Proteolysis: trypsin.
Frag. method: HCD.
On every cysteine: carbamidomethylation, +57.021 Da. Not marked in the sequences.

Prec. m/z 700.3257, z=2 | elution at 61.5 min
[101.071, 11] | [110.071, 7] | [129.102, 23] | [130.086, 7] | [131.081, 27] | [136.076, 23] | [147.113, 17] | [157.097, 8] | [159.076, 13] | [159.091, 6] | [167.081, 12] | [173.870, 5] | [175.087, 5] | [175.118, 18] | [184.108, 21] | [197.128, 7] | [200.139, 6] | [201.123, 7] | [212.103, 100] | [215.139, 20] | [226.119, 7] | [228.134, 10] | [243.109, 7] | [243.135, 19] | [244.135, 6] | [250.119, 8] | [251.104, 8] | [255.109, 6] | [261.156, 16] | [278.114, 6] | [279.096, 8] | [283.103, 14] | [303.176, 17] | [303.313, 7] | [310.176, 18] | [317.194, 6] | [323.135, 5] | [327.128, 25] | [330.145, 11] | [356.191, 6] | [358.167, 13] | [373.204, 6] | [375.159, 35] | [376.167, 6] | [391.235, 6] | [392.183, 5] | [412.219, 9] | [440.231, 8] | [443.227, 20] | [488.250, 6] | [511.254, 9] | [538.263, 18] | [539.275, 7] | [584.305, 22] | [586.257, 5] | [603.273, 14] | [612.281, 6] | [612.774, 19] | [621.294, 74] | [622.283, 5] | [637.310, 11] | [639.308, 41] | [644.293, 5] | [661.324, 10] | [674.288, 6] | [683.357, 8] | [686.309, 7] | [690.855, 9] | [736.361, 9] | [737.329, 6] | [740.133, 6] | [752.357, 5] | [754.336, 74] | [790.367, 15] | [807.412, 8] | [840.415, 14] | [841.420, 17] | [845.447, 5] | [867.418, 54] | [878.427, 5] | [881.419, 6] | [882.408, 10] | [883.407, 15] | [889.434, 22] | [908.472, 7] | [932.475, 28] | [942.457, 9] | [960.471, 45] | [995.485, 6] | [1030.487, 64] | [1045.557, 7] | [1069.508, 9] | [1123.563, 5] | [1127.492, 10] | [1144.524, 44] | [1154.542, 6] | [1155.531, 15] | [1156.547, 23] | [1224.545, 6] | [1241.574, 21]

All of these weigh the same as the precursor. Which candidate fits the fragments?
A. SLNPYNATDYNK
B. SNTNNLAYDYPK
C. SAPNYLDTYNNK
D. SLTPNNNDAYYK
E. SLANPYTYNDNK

Answer: C
Ion types: b and y; matched: 4 for A, 2 for B, 11 for C, 3 for D and 4 for E.

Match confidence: firm
Marked peaks: 129.102: y1-H2O; 130.086: y1-NH3; 131.081: a2; 136.076: Y immonium; 147.113: y1; 159.076: b2; 228.134: a3; 261.156: y2; 358.167: y3-NH3; 392.183: int YLD; 488.250: int PNYL; 538.263: y4; 603.273: int PNYLD; 612.281: y10-H2O(2+); 612.774: y10-NH3(2+); 621.294: y10(2+); 622.283: y5-NH3; 639.308: y5; 754.336: y6; 867.418: y7; 1030.487: y8; 1127.492: y9-NH3; 1144.524: y9; 1224.545: y10-NH3; 1241.574: y10